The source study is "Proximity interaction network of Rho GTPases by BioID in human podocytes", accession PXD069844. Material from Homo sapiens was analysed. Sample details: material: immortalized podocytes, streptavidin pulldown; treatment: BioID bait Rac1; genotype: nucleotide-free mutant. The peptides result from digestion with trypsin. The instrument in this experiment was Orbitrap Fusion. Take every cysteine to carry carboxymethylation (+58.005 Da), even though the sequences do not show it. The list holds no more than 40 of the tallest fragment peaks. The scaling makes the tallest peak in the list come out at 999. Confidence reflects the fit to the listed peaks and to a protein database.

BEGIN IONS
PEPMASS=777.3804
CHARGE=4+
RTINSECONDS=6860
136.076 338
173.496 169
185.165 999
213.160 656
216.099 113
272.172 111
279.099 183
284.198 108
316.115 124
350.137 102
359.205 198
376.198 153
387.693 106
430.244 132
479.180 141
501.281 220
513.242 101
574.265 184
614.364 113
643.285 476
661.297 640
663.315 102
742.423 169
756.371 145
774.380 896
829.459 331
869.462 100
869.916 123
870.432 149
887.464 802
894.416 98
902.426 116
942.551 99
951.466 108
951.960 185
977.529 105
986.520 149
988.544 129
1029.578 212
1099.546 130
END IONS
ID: not identified
Neutral mass: 3105.492 Da